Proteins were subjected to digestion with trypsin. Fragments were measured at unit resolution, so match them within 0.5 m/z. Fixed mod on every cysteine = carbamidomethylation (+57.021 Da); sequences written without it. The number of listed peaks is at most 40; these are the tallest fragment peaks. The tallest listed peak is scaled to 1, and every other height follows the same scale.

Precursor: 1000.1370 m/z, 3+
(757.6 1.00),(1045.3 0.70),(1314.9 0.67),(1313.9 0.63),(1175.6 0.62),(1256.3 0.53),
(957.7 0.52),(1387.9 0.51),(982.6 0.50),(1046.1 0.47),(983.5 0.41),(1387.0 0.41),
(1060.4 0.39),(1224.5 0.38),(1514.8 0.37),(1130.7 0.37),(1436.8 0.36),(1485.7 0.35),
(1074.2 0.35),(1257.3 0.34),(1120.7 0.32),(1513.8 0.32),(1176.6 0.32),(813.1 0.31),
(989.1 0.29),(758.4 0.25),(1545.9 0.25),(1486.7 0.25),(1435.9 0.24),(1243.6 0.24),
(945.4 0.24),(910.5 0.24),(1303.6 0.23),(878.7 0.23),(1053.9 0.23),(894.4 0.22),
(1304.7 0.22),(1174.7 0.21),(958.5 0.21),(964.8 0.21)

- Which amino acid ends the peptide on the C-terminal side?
  R, arginine.

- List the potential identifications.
  KPFDYSGDFGELEPLKDDETMFVYR
Probability: 0.90

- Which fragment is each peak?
  945.4 [y7], 1060.4 [y8], 1175.6 [y9], 1303.6 [y10], 1513.8 [y12], 757.6 [y12(2+)], 878.7 [y14(2+)], 1045.3 [y17(2+)], 1174.7 [y20(2+)], 1256.3 [y21(2+)], 1313.9 [y22(2+)], 1387.0 [y23(2+)], 1435.9 [y24(2+)], 957.7 [y24(3+)], 910.5 [b8], 1243.6 [b11], 1485.7 [b13], 1176.6 [y9 M+1], 1304.7 [y10 M+1], 1486.7 [b13 M+1], 1514.8 [y12 M+1]